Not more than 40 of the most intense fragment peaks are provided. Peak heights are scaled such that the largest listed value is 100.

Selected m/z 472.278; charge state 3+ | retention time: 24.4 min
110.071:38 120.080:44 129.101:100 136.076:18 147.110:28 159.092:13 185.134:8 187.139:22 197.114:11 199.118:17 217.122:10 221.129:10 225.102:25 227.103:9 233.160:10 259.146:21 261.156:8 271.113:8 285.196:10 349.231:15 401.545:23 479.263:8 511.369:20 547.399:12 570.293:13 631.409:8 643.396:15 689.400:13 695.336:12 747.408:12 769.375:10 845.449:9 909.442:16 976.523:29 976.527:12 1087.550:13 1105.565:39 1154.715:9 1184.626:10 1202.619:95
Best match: LFHSIKPLFANK
Certainty: highly likely
PTMs: none
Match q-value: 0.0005
Order not fixed by the main ion series: L1-F2, H3-K6, P7-L8, F9-K12
Ions assigned:
479.263	y4
689.400	y6
261.156	b2
129.101	y1-18
233.160	a2
110.071	immonium H
120.080	immonium F

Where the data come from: The proteins had been digested by trypsin.